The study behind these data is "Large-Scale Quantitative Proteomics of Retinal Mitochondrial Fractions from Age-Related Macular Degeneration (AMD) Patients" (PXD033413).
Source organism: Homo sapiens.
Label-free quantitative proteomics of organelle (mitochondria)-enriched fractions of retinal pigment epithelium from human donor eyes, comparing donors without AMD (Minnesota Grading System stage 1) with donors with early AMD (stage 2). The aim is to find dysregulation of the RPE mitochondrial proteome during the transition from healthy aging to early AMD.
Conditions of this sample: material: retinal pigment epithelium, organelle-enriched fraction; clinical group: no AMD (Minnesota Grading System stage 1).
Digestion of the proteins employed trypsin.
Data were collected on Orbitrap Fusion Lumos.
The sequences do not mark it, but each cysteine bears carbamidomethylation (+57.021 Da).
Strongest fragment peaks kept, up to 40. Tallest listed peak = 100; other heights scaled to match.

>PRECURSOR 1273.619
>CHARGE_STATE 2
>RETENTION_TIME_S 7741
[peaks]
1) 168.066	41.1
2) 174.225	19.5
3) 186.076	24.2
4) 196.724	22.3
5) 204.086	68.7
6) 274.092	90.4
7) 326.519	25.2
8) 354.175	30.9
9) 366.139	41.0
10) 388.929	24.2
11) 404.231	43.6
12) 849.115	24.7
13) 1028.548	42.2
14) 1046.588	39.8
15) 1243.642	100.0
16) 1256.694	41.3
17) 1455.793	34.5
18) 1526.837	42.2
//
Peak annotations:
mz,ion
404.231,y3 +WAK
1028.548,y10
1243.642,y13 +SGA
1455.793,y15 +LV
1526.837,y16 +A
Peptide candidates:
1. EDCPGLNYAALVSGAGPSQAALWAK - about even, 60%
2. none of these - about even, 40%